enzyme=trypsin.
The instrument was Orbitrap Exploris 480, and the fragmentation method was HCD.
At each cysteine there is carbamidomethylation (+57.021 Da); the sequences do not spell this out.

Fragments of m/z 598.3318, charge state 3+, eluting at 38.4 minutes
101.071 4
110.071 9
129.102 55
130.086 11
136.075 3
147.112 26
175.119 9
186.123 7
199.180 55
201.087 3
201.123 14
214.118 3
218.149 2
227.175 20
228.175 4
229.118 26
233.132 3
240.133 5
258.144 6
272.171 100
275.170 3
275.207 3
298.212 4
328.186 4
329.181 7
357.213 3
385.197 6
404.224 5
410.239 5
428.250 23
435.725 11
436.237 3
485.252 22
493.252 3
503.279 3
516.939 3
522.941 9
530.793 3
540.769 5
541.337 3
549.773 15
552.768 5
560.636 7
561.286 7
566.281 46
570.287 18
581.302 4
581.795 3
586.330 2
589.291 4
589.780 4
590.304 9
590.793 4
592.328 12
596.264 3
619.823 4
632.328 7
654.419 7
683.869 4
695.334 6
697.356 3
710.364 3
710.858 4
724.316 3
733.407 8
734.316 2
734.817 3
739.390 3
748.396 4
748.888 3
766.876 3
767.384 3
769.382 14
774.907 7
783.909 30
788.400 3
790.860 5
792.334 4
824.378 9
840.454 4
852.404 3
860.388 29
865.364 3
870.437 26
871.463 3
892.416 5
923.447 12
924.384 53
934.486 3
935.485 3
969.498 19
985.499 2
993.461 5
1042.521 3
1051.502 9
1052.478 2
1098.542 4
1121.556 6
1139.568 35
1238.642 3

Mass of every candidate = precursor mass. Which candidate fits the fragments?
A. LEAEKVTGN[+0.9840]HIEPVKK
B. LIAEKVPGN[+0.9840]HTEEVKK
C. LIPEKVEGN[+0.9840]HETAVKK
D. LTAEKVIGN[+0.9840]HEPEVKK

B = LIAEKVPGN[+0.9840]HTEEVKK. Tally of matched b and y ions: 5 for A, 19 for B, 6 for C and 4 for D.

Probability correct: 85%
Fragment ions: 110.07 H immonium | 129.10 y1-H2O | 130.09 y1-NH3 | 147.11 y1 | 199.18 a2 | 227.18 b2 | 275.21 y2 | 298.21 b3 | 329.18 internal AEK | 357.21 internal EKV | 428.25 internal AEKV | 493.25 y8^2 | 522.94 y14^3 | 530.79 b10^2 | 560.64 y15^3 | 561.29 y10-H2O^2 | 570.29 y10^2 | 592.33 precursor-H2O^3 | 619.82 y11^2 | 654.42 b6 | 683.87 y12^2 | 710.36 b13^2 | 733.41 y6 | 739.39 y13-H2O^2 | 748.40 y13^2 | 774.91 y14-H2O^2 | 783.91 y14^2 | 840.45 y15^2 | 985.50 y8 | 1042.52 y9 | 1121.56 y10-H2O | 1139.57 y10 | 1238.64 y11